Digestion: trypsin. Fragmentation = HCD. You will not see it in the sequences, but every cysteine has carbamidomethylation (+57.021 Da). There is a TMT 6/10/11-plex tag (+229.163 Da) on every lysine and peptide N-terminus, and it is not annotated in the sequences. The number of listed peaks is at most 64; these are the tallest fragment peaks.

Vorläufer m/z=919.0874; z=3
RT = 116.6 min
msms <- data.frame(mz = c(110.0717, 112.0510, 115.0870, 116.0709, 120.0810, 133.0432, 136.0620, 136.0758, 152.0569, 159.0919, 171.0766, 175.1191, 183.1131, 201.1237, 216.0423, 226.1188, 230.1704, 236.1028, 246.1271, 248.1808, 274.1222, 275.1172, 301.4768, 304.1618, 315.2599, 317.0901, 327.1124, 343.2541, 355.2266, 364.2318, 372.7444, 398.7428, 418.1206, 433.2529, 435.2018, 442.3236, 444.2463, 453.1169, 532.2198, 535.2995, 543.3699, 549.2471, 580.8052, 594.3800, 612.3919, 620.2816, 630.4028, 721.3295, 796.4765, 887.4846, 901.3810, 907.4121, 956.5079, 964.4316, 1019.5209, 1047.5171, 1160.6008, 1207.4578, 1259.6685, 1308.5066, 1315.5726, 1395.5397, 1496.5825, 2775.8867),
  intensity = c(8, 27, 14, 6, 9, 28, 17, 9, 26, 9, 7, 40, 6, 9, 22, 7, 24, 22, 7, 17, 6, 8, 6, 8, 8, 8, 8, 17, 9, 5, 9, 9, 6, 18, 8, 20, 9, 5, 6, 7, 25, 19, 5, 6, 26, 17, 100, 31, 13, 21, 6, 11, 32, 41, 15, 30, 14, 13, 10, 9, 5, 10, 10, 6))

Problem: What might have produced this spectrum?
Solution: LVTSPCCIVTSTY[+79.9663]GWTANMER
Estimated confidence: 99%
Not ruled out: none

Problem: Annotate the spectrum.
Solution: 630.4028 (b4), 964.4316 (y8), 175.1191 (y1), 721.3295 (y6), 1047.5171 (b7), 133.0432 (imm C(cam)), 612.3919 (b4-H2O), 543.3699 (b3), 230.1704 (intact tag), 216.0423 (imm Y(ph)), 887.4846 (b6), 442.3236 (b2), 549.2471 (y4), 620.2816 (y5), 343.2541 (b1), 1019.5209 (a7), 1160.6008 (b8), 1207.4578 (y9), 907.4121 (y7), 1496.5825 (y12), 1395.5397 (y11), 1259.6685 (b9), 201.1237 (VT internal), 1308.5066 (y10), 159.0919 (imm W), 136.0758 (imm Y), 315.2599 (a1), 304.1618 (y2), 435.2018 (y3), 246.1271 (CI-CO internal), 274.1222 (CI internal), 183.1131 (VT-H2O internal), 532.2198 (y4-NH3), 418.1206 (PCC internal)

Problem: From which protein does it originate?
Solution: Heat shock protein HSP 90-alpha (HSP90AA1, P07900), residues 592 to 612.